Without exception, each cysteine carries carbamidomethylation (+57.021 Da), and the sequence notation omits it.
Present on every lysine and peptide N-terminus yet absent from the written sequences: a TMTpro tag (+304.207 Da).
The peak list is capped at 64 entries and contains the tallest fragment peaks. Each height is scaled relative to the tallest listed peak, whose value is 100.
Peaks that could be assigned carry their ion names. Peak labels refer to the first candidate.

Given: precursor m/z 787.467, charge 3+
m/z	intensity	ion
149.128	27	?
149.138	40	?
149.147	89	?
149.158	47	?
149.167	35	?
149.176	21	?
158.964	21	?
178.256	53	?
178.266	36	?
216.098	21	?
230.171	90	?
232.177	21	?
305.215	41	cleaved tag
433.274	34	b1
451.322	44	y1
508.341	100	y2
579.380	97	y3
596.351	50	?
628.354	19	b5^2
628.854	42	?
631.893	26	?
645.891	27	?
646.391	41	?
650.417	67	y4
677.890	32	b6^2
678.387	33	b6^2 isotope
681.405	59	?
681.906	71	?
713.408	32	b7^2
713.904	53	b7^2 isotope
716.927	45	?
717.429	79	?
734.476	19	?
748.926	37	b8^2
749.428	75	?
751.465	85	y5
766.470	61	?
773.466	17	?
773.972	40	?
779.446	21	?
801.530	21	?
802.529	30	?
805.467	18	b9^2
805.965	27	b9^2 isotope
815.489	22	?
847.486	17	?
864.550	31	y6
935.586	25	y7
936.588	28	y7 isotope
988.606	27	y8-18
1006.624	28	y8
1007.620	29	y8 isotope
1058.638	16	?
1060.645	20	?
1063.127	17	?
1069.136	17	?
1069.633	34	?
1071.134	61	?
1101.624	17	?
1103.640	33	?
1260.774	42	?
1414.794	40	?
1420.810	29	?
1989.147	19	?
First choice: QM[Oxidation]KNEVAALTAAGK [confident]
Formula: C84[13C]21H181N21[15N]6O30S
Theoretical neutral mass: 2359.3715 Da
Intensity explained: 36%
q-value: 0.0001
Precursor neutral mass: 2359.379 Da
Stretches of unproven order: M2-E5

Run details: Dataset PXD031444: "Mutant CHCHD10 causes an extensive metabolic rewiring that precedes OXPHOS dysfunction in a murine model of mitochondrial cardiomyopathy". Species of origin: Mus musculus. Recorded for this sample: material: heart. Enzyme used for proteolysis: trypsin. Instrument and fragmentation method: Orbitrap Fusion Lumos, HCD.